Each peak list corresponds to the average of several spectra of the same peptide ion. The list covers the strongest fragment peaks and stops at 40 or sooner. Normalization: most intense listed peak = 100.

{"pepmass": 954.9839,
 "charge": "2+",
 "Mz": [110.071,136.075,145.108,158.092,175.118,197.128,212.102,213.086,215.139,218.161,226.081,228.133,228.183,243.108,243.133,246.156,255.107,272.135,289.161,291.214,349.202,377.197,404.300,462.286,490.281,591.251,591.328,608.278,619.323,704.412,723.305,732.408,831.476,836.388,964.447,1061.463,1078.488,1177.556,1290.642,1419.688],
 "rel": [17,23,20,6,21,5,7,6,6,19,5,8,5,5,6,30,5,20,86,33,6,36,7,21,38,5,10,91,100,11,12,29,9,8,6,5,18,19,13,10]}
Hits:
1. (+144.10)-TMLEIVNQLDGFDNR 0.99
Elemental formula: C79[13C]3H133N22[15N]O27S
Calculated mass: 1907.9533 Da
Backbone bonds with an ion: 12 of 14
Annotation: 145.108 is intact tag, 158.092 is y_1-NH3, 175.118 is y_1, 215.139 is int LE-CO, 218.161 is a_1, 243.108 is int NQ, 243.133 is int LE, 246.156 is b_1, 272.135 is y_2-NH3, 289.161 is y_2, 349.202 is a_2, 377.197 is b_2, 462.286 is a_3, 490.281 is b_3, 591.251 is y_5-NH3, 591.328 is a_4, 608.278 is y_5, 619.323 is b_4, 704.412 is a_5, 723.305 is y_6, 732.408 is b_5, 831.476 is b_6, 836.388 is y_7, 964.447 is y_8, 1061.463 is y_9-NH3, 1078.488 is y_9, 1177.556 is y_10, 1290.642 is y_11, 1419.688 is y_12

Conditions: Species sampled: Plasmodium falciparum. The technique used to fragment the peptides was HCD.